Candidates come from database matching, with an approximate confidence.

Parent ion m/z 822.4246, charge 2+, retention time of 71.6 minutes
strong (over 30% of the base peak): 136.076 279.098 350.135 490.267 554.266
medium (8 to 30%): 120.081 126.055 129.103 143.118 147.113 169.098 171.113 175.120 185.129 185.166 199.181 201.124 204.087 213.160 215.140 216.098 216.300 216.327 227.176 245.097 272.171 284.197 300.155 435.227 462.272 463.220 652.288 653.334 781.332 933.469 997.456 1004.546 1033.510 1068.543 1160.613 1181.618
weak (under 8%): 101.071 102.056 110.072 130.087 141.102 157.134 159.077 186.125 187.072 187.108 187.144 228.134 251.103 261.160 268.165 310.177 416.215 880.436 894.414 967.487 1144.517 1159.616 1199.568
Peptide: YDALITSNLVPM(+15.99)YK 99%
PTMs: oxidation on M12; Formula: C75H118N16O23S; Explained intensity: 48%; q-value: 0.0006; Organism: Mus musculus
Ion assignments:
y_1-H2O	129.103
y_1-NH3	130.087
Imm-Y	136.076
y_1	147.113
a_2	251.103
b_2	279.098
internal DAL	300.155
y_2	310.177
b_3	350.135
internal ITSN	416.215
a_4	435.227
b_4	463.220
y_4-CH4SO	490.267
y_4	554.266
y_5	653.334
y_8	967.487
y_9-CH4SO	1004.546
y_9	1068.543
y_10	1181.618

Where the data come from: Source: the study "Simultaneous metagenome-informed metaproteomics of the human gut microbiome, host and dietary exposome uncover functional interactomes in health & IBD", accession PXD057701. Organisms in this study: Homo sapiens and Mus musculus. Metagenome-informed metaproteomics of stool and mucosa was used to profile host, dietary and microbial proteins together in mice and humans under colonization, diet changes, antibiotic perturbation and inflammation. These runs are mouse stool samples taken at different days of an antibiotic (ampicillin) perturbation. Digestion enzyme: trypsin. Frag. method: HCD.